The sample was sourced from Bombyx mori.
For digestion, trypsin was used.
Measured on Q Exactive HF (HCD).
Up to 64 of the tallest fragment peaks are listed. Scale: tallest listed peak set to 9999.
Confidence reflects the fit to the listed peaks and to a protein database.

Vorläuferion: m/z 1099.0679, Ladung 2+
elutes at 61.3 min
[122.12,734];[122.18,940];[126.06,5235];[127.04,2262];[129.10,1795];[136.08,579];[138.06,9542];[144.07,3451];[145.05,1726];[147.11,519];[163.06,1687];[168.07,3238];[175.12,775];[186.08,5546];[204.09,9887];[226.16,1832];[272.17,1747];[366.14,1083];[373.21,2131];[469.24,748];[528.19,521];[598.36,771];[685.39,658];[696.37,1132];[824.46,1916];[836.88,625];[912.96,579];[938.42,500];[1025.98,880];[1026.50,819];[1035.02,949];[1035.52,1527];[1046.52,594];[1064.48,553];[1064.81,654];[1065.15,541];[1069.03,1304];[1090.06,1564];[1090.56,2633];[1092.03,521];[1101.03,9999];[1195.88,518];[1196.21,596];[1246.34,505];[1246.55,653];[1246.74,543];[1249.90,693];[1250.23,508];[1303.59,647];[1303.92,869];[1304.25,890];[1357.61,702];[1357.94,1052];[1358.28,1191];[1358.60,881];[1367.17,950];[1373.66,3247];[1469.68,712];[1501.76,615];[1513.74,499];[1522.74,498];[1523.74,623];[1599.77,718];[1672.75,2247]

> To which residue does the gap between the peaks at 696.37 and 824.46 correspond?
Taking the difference yields 128.09, in agreement with lysine (K), residue mass 128.09.

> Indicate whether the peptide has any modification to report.
None.

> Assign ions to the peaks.
y1-18 129.10, y1 147.11, b2 226.16, y3 373.21, b4 469.24, y5 598.36, y6 685.39, b6 696.37, b7 824.46, b16(2+) 912.96, y18-17(2+) 1026.50, y18(2+) 1035.02, y18(2+)+i 1035.52, precursor-18(2+) 1090.06, precursor-18(2+)+i 1090.56, y12 1373.66, y13 1501.76, b14 1599.77

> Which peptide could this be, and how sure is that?
KPQDNLKPEGEFESPKPEK (confidence 99%)

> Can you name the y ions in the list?
y1, y3, y5, y6, y12, y13 and y18.

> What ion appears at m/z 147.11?
That peak, m/z 147.11, is y1: the last residue (K), charge 1+.